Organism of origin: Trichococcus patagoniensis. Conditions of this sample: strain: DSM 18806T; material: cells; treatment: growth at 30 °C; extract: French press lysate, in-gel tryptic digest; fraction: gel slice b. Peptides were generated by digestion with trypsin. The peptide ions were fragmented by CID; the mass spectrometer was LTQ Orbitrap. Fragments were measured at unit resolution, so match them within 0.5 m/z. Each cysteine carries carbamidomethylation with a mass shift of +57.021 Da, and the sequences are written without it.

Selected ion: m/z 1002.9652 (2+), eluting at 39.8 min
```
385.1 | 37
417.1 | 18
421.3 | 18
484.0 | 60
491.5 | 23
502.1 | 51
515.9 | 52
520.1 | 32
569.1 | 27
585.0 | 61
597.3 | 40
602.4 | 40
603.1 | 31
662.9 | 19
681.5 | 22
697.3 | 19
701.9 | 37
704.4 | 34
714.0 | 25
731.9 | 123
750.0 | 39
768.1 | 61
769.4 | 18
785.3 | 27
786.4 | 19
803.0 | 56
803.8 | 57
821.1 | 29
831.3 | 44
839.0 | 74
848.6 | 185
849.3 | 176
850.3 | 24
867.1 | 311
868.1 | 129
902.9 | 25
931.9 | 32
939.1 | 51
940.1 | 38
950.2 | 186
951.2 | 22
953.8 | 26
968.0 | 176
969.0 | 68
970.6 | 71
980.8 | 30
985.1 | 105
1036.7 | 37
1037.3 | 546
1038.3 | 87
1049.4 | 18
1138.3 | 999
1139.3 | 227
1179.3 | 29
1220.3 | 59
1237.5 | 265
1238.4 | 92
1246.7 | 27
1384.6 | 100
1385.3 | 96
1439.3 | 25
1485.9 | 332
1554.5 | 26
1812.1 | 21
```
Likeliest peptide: EGM[Oxidation]SVTFVTPNEMDYLR (0.99)
PTMs: oxidation on M3
Error: +9.5 ppm
Bonds covered: 9 of 16
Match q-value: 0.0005
Taxon: Trichococcus patagoniensis
Neutral mass: 2003.916 Da
Assigned peaks:
```
385.1 | 37 (unassigned)
417.1 | 18 (unassigned)
421.3 | 18 (unassigned)
484.0 | 60 (unassigned)
491.5 | 23 (unassigned)
502.1 | 51 (b(5)-H2O)
515.9 | 52 (unassigned)
520.1 | 32 (b(5))
569.1 | 27 (unassigned)
585.0 | 61 (unassigned)
597.3 | 40 (unassigned)
602.4 | 40 (unassigned)
603.1 | 31 (b(6)-H2O)
662.9 | 19 (unassigned)
681.5 | 22 (unassigned)
697.3 | 19 (y(5))
701.9 | 37 (unassigned)
704.4 | 34 (unassigned)
714.0 | 25 (unassigned)
731.9 | 123 (unassigned)
750.0 | 39 (b(7)-H2O)
768.1 | 61 (b(7))
769.4 | 18 (unassigned)
785.3 | 27 (unassigned)
786.4 | 19 (unassigned)
803.0 | 56 (unassigned)
803.8 | 57 (unassigned)
821.1 | 29 (unassigned)
831.3 | 44 (unassigned)
839.0 | 74 (unassigned)
848.6 | 185 (unassigned)
849.3 | 176 (b(8)-H2O)
850.3 | 24 (b(8)-H2O isotope)
867.1 | 311 (b(8))
868.1 | 129 (b(8) isotope)
902.9 | 25 (unassigned)
931.9 | 32 (unassigned)
939.1 | 51 (unassigned)
940.1 | 38 (unassigned)
950.2 | 186 (b(9)-H2O)
951.2 | 22 (b(9)-H2O isotope)
953.8 | 26 (unassigned)
968.0 | 176 (b(9))
969.0 | 68 (b(9) isotope)
970.6 | 71 (unassigned)
980.8 | 30 (unassigned)
985.1 | 105 (unassigned)
1036.7 | 37 (unassigned)
1037.3 | 546 (y(8))
1038.3 | 87 (y(8) isotope)
1049.4 | 18 (unassigned)
1138.3 | 999 (y(9))
1139.3 | 227 (y(9) isotope)
1179.3 | 29 (b(11))
1220.3 | 59 (y(10)-NH3)
1237.5 | 265 (y(10))
1238.4 | 92 (y(10) isotope)
1246.7 | 27 (unassigned)
1384.6 | 100 (y(11))
1385.3 | 96 (unassigned)
1439.3 | 25 (b(13))
1485.9 | 332 (y(12))
1554.5 | 26 (b(14))
1812.1 | 21 (unassigned)
```